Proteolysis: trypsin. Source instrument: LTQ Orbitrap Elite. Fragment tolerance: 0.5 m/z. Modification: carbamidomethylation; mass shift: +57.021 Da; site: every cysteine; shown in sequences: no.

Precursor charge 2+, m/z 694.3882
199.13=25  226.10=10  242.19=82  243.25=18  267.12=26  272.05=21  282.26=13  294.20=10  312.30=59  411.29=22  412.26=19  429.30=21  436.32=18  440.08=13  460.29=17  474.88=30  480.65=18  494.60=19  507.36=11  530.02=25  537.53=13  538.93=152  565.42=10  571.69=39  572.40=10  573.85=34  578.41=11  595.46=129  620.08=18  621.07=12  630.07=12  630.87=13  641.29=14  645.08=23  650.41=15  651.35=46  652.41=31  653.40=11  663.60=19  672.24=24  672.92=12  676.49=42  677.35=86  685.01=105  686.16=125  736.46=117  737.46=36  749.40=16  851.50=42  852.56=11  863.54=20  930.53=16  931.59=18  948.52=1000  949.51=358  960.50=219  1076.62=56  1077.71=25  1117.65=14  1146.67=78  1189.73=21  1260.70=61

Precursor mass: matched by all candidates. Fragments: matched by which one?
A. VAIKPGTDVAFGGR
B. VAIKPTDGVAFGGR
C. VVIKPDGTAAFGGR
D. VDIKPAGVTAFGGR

Option C, VVIKPDGTAAFGGR. Ion matches (b and y): 7 for A, 7 for B, 17 for C and 4 for D.

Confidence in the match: confident
Fragment annotation:
ion	m/z
y4	436.32
y5	507.36
y6	578.41
y8	736.46
y9	851.50
y10	948.52
y10²⁺	474.88
y11	1076.62
y11²⁺	538.93
y12	1189.73
y12²⁺	595.46
y13²⁺	645.08
b2	199.13
b3	312.30
y11-H2O²⁺	530.02
b9-H2O	863.54
p-NH3²⁺	686.16
y8 isotope	737.46
y9 isotope	852.56
y10 isotope	949.51
y11 isotope	1077.71